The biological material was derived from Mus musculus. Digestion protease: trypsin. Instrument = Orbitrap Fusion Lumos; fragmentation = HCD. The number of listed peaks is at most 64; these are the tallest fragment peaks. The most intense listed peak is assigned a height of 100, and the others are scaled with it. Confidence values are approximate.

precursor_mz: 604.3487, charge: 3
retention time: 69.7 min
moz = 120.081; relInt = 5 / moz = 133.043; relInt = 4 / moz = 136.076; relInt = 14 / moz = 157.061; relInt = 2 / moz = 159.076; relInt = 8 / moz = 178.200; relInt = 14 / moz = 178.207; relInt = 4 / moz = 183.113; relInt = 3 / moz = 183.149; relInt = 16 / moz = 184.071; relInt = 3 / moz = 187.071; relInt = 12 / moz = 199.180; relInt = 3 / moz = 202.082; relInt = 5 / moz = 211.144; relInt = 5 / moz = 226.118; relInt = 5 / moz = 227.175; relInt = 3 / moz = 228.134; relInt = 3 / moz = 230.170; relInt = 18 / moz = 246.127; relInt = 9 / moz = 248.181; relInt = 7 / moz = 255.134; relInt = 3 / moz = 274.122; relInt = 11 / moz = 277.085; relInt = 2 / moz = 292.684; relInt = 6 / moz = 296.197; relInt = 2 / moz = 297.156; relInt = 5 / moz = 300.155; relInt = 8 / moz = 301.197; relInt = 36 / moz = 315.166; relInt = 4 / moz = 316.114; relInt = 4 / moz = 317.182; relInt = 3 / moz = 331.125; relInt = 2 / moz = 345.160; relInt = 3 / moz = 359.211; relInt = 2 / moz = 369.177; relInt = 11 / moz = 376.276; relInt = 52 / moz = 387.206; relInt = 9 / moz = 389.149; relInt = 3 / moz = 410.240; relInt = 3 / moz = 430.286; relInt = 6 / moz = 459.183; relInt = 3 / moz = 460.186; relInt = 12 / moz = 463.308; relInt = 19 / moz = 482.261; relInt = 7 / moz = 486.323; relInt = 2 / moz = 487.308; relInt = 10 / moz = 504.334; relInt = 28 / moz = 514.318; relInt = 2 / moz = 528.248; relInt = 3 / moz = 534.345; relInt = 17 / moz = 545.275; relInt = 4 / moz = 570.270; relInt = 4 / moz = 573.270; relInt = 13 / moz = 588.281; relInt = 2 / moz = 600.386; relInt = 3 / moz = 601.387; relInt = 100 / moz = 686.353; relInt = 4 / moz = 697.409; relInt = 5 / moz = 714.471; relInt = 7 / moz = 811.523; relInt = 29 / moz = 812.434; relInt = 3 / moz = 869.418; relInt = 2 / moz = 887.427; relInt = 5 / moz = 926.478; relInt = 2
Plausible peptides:
  DALC[Carbamidomethyl]LINSIPLPQK[TMT6plex] (high)
PTMs: carbamidomethylation on C4 and a TMT 6/10/11-plex tag on K14
Molecular formula: C78[13C]4H140N19[15N]O23S
Calculated mass: 1810.0225 Da
Precursor error: +1.0 ppm
Bond coverage: 11 of 13
Protein: Intermembrane lipid transfer protein VPS13C (Vps13c, Q8BX70)
Species: Mus musculus
Interpreted peaks: 133.043 (imm. C(cam)); 159.076 (a2); 183.149 (internal-IP-28); 184.071 (internal-NS-18); 187.071 (b2); 199.180 (internal-LI-28); 202.082 (internal-NS); 211.144 (internal-IP); 226.118 (internal-PQ); 227.175 (internal-LI); 228.134 (internal-IN); 230.170 (tag ion); 246.127 (internal-LC[Carbamidomethyl]-28); 274.122 (internal-LC[Carbamidomethyl]); 292.684 (y3-17^2); 297.156 (internal-INS-18); 300.155 (b3); 301.197 (y3^2); 315.166 (internal-INS); 345.160 (internal-ALC[Carbamidomethyl]); 376.276 (y1); 387.206 (internal-LC[Carbamidomethyl]L); 460.186 (b4); 486.323 (y2-18); 487.308 (y2-17); 504.334 (y2); 545.275 (a5); 573.270 (b5); 601.387 (y3); 686.353 (b6); 714.471 (y4); 811.523 (y5); 869.418 (b8-18); 887.427 (b8)